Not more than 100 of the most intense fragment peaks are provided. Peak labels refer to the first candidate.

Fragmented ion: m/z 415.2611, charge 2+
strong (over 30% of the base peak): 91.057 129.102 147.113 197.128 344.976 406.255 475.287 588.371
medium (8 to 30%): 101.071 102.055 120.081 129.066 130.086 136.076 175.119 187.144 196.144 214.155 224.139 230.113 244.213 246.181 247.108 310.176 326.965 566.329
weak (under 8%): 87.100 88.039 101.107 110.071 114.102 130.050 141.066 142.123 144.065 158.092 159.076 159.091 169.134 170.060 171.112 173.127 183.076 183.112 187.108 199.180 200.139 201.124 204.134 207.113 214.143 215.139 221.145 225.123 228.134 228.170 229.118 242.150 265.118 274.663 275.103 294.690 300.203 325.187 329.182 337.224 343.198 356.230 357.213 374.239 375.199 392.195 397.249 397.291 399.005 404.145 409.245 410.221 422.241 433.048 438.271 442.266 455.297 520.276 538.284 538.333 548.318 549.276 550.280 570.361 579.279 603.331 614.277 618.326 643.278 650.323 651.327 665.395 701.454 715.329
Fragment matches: y4 (475.287), prec-18^2 (406.255), y5 (588.371), y1-18 (129.102), y1 (147.113), a2 (214.155), y1-17 (130.086), y2 (246.181), b5-18 (566.329), b2-18 (224.139), a1 (101.071), y3 (374.239), internal ITQ-18 (325.187), internal ITQ (343.198), y3-17 (357.213), y5^2 (294.690), y3-18 (356.230), b2 (242.150), b2-17 (225.123), internal TQV (329.182), y6 (701.454), b6-18 (665.395), b4-18 (438.271), internal ITQV (442.266), b3-18 (337.224), immonium K (101.107), y2-18 (228.170), y5-18 (570.361)
Candidate peptides:
  QIITQVK, probability 99%
Modifications: none
Elemental formula: C37H68N10O11
Bond coverage: 6 of 6
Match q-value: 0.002
Measured neutral mass: 828.508 Da
Stretches of unproven order: none

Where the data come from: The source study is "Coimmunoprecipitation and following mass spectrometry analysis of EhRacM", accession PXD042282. The sample was prepared from Entamoeba histolytica HM-1:IMSS. Sample conditions: strain: HM-1:IMSS; material: trophozoites; genotype: HA-EhRacM overexpression; treatment: DSP crosslinking; medium: BIS medium; extract: anti-HA co-immunoprecipitation eluate. Proteolysis: trypsin. The peptides were measured on Orbitrap Fusion Lumos.